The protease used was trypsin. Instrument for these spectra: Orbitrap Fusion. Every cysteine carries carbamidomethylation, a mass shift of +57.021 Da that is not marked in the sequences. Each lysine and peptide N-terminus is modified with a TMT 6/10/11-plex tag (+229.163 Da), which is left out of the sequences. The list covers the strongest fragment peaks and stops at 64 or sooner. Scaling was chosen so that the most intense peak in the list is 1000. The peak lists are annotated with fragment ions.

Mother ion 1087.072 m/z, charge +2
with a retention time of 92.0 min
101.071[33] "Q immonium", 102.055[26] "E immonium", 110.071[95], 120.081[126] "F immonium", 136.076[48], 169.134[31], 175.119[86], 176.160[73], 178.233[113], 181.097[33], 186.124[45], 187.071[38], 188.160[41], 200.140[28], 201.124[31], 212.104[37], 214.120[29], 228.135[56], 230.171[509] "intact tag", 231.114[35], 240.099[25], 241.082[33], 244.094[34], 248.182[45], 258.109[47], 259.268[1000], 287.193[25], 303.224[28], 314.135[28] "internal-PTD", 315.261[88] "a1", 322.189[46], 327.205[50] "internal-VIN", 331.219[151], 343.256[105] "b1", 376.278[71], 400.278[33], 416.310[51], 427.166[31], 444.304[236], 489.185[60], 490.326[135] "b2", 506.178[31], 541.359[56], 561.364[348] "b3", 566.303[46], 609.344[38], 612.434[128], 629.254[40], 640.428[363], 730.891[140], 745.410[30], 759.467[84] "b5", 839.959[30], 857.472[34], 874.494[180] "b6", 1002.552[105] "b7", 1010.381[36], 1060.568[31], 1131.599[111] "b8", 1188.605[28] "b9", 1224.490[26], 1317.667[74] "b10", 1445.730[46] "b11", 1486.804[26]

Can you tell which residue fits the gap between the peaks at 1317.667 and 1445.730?
The difference is 128.063, which corresponds to glutamine (Q), residue mass 128.059.

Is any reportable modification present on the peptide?
The answer is no.

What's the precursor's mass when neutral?
2172.129 Da; that is (m/z − 1.00728) times 2.

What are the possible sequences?
IFAPTDQEGEQVINVIGN
How sure: firm
Alternatives: none in contention

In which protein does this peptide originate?
DNA-directed RNA polymerase subunit beta (rpoB, P37870), residues 349 to 366.

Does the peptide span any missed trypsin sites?
The peptide contains none.

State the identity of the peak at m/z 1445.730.
m/z 1445.730 represents b11, namely the first 11 residues (IFAPTDQEGEQ), charge 1+.